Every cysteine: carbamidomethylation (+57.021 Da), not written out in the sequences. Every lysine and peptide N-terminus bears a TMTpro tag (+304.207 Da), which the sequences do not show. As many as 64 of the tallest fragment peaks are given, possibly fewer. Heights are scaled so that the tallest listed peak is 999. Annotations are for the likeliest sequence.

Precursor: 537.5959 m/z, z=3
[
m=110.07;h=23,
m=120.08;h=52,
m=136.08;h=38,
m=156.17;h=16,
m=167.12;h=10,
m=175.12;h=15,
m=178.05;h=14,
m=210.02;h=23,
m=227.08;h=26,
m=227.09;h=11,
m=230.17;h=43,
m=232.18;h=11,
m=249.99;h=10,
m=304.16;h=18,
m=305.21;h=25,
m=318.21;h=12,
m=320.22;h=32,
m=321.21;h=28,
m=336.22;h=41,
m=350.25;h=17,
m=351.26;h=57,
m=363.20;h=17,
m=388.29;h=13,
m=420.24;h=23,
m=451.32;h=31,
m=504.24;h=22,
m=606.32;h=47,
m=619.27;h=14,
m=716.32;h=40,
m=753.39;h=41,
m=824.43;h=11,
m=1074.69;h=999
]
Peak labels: y1 = 175.12; y2 = 304.16; y4 = 504.24; y5 = 619.27; y6 = 716.32; b1 = 420.24; b2 = 606.32; b3 = 753.39; b4 = 824.43; imm(F) = 120.08; cleaved tag = 305.21
Shortlist: {"DWFAAPDAEER": 0.99}
Explained intensity: 17%
Residues the ladder does not order: A8-E9

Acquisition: Cleaved with trypsin. Instrument used: Orbitrap Exploris 480. The peak lists were processed by MaxQuant, which moves fragments of known charge to their 1+ m/z.